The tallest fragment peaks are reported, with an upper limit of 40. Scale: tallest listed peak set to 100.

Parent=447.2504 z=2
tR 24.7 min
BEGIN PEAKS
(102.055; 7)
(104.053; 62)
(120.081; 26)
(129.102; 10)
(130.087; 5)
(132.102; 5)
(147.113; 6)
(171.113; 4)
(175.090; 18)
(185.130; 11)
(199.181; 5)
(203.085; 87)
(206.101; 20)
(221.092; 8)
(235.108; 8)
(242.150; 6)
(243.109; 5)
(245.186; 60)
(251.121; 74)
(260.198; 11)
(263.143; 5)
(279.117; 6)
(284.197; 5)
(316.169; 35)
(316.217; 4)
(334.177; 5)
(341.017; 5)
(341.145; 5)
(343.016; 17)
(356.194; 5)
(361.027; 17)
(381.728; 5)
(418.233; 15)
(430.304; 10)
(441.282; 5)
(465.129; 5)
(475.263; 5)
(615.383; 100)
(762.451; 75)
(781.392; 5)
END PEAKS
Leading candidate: MFGQGLLK
Confidence: 95%
Modifications: none
Chemical formula: C41H68N10O10S
Theoretical neutral mass: 892.4841 Da
Precursor error: +2.4 ppm
Ion assignments: M immonium (104.053), F immonium (120.081), y_1-H2O (129.102), y_1-NH3 (130.087), y_1 (147.113), int(GL) (171.113), int(GQG) (243.109), a_2 (251.121), y_2 (260.198), b_2 (279.117), int(GLL) (284.197), int(GQGL) (356.194), y_7²⁺ (381.728), y_4 (430.304), y_6 (615.383), y_7 (762.451)

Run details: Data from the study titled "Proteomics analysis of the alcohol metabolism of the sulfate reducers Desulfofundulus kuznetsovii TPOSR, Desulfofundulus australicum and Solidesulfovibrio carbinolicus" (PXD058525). Experimental condition: organism: Desulfofundulus kuznetsovii; strain: TPOSR; material: cells; genotype: wild type; treatment: electron donor: lactate (control); dose: 20 mM; time: mid-exponential phase; setting: 55 °C. Proteins were proteolysed with trypsin. The spectra come from Orbitrap Exploris 480, and fragmentation was by HCD.